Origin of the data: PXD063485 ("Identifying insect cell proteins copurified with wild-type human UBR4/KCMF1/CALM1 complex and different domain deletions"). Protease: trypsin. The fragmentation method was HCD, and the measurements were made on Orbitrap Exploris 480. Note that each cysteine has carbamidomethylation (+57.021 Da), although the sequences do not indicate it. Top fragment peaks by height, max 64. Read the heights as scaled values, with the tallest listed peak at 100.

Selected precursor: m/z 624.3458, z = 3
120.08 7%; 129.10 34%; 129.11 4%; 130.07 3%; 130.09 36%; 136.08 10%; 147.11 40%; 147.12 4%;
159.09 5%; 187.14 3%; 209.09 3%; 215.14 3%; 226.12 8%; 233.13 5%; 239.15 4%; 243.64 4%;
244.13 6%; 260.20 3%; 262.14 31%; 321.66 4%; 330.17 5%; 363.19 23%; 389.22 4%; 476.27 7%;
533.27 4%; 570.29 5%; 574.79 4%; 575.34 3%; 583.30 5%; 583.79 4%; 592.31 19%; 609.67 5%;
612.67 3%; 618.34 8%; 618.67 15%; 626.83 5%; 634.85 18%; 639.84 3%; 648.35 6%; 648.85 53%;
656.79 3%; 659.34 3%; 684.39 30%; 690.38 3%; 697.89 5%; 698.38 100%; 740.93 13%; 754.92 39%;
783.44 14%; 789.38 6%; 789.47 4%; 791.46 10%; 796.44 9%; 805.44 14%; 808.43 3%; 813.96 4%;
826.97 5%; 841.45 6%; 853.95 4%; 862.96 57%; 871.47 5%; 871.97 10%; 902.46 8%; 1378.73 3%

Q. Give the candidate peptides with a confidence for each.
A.
* VRCSRFLYTLVITDK [high]

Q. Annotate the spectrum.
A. 698.38 -> b11++, 862.96 -> b14++, 648.85 -> b10++, 147.11 -> y1, 754.92 -> b12++, 130.09 -> y1-NH3, 129.10 -> y1-H2O, 262.14 -> y2, 363.19 -> y3, 592.31 -> b9++, 618.67 -> p-NH3+++, 805.44 -> b13++, 136.08 -> Imm-Y, 796.44 -> b13-H2O++, 618.34 -> p-H2O+++, 902.46 -> b7-NH3, 120.08 -> b2-NH3++, 476.27 -> y4, 789.38 -> b6-NH3, 244.13 -> y2-H2O, 330.17 -> b5++, 583.30 -> b9-H2O++, 853.95 -> b14-H2O++, 321.66 -> b5-NH3++, 239.15 -> b2-NH3, 583.79 -> b9-NH3++, 789.47 -> y7, 533.27 -> b8-NH3++, 187.14 -> int. TL-CO, 1378.73 -> b11-NH3, 639.84 -> b10-H2O++, 808.43 -> y13++, 215.14 -> int. TL, 575.34 -> y5, 659.34 -> b5